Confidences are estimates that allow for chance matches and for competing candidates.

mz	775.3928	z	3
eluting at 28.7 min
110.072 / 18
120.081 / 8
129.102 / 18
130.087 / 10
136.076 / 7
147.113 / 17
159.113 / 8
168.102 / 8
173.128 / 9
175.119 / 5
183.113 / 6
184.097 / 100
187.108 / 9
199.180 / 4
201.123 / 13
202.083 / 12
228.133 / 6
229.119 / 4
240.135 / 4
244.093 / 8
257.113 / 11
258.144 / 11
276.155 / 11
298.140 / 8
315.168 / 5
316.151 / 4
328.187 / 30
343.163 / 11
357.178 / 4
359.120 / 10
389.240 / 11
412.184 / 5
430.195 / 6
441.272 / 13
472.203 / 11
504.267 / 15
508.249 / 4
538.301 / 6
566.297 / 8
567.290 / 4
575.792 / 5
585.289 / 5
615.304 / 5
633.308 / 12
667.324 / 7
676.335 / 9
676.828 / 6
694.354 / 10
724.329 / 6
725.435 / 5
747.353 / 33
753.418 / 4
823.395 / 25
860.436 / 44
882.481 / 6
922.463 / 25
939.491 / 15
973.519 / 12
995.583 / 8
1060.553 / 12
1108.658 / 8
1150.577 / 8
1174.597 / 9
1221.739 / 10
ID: VSELHQEVK[Succinyl]NSLLNEDLEK - near certain
Formula: C99H162N26O38
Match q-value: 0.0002
Protein: Protein kinase C and casein kinase substrate in neurons protein 1 (Pacsin1, Q61644)
Order not shown by the fragments: V1-S2, L4-H5
Labelled peaks:
H immonium 110.07
y1-H2O 129.10
y1-NH3 130.09
y1 147.11
a2 159.11
SL-CO internal 173.13
SL-H2O internal 183.11
b2 187.11
SL internal 201.12
NS internal 202.08
LN internal 228.13
EV internal 229.12
NE internal 244.09
y2-H2O 258.14
y2 276.16
b3-H2O 298.14
NSL internal 315.17
b3 316.15
VK[Succinyl] internal 328.19
K[Succinyl]N internal 343.16
QEV internal 357.18
NED internal 359.12
y3 389.24
K[Succinyl]NS-H2O internal 412.18
K[Succinyl]NS internal 430.20
LNED internal 472.20
y4 504.27
ELHQ internal 508.25
a5 538.30
b5 566.30
b9++ 575.79
QEVK[Succinyl] internal 585.29
y5-H2O 615.30
y5 633.31
b11-H2O++ 667.32
b11++ 676.34
b6 694.35
y6 747.35
b7 823.40
y7 860.44
b8 922.46
y8 973.52
y9 1060.55
b9 1150.58
y10 1174.60

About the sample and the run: The biological material was derived from Mus musculus. Proteins were cut into peptides with trypsin. Data were collected with HCD fragmentation on Q Exactive HF.